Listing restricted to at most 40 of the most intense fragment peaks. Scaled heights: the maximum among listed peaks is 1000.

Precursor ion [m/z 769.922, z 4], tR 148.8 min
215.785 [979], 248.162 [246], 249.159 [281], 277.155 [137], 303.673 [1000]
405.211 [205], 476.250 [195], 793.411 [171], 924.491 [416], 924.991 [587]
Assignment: IYQAILGAAQTVYVLDDALRQDLAQVTK
Reliability: 0.60
Neutral mass: 3075.659 Da
Assignments: 248.162 -> y2 +TK | 924.491 -> y16 2+ | 277.155 -> b2 +IY | 405.211 -> b3 +Q | 476.250 -> b4 +A | 249.159 -> a2 | 924.991 -> y16 2+ 13C

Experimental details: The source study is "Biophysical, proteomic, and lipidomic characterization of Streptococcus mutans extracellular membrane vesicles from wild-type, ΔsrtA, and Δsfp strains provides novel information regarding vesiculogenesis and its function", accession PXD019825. The material is from Streptococcus mutans serotype C. Peptides were produced with trypsin as the protease. Instrument | Q Exactive HF.